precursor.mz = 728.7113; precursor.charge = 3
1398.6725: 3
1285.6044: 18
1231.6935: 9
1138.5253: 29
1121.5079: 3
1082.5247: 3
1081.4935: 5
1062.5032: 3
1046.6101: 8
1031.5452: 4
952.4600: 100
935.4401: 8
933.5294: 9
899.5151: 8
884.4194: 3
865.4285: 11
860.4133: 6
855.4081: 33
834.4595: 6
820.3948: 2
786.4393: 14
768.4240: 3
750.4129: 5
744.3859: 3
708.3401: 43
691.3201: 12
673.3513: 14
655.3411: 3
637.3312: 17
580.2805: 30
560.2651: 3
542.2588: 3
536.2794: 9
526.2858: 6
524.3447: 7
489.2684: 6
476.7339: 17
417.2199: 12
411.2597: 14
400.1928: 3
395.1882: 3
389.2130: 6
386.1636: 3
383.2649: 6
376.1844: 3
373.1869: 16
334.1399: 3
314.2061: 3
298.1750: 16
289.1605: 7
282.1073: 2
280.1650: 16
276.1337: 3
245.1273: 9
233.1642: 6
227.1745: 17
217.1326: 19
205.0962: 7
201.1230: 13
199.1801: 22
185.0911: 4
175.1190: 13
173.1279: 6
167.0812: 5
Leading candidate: LLFDPSLLFGEPFQYQNR
Conf.: 99%
Formula: C104H150N24O28
Error: +3.2 ppm
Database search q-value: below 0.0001
From protein: prostaglandin-endoperoxide synthase (MEDL_6265, A0A8S3Q8R8)
Residues: 345-362
Species: Mytilus edulis
Order not fixed by the main ion series: F3-D4, P5-S6
Assignments: 175.12 (y1); 289.16 (y2); 417.22 (y3); 580.28 (y4); 708.34 (y5); 855.41 (y6); 952.46 (y7); 476.73 (y7++); 1081.49 (y8); 1138.53 (y9); 1285.60 (y10); 1398.67 (y11); 227.17 (b2); 489.27 (b4); 673.35 (b6); 786.44 (b7); 899.52 (b8); 400.19 (y3-NH3); 691.32 (y5-NH3); 935.44 (y7-NH3); 1121.51 (y9-NH3); 655.34 (b6-H2O); 768.42 (b7-H2O); 199.18 (a2); 167.08 (PS-H2O internal); 173.13 (SL-CO internal); 185.09 (PS internal); 201.12 (SL internal); 205.10 (FG internal); 217.13 (PF-CO internal); 245.13 (PF internal); 276.13 (FQ internal); 280.17 (PSL-H2O internal); 298.18 (PSL internal); 314.21 (SLL internal); 334.14 (FGE internal); 373.19 (PFQ internal); 376.18 (LFD internal); 411.26 (PSLL internal)

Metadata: This sample is of Mytilus edulis origin. The sample: material: digestive gland mitochondria; extract: phosphoprotein enrichment; treatment: hypoxia-reoxygenation (10 min anoxia, 15 min reoxygenation). The protease used was trypsin. Instrument used: Q Exactive.